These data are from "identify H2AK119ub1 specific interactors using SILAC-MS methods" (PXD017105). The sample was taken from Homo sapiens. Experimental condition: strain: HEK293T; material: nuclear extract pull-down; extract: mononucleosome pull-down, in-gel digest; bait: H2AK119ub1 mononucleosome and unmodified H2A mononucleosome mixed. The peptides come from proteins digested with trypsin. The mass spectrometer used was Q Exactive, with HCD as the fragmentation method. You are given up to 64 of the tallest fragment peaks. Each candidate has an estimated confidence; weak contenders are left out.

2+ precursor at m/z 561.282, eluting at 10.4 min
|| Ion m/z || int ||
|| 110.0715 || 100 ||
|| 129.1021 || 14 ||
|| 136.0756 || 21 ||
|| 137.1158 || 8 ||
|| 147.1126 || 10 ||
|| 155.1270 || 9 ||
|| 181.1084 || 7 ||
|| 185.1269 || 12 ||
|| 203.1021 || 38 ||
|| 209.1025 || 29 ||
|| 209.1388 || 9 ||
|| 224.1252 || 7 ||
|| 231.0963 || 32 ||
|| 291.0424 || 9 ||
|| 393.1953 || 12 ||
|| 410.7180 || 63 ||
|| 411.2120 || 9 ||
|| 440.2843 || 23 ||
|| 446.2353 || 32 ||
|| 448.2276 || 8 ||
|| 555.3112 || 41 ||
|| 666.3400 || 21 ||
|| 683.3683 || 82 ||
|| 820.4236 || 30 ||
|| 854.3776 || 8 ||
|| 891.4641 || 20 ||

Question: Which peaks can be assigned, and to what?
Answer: 110.0715 -> H immonium, 683.3683 -> y6, 410.7180 -> y7++, 555.3112 -> y5, 203.1021 -> a2, 446.2353 -> y8++, 231.0963 -> b2, 820.4236 -> y7, 209.1025 -> internal AH, 440.2843 -> y4, 666.3400 -> y6-NH3, 891.4641 -> y8, 185.1269 -> y1, 181.1084 -> internal AH-CO

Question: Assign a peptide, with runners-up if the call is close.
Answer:
  TEAHQDVVGR(+10.01) (prob. 0.99)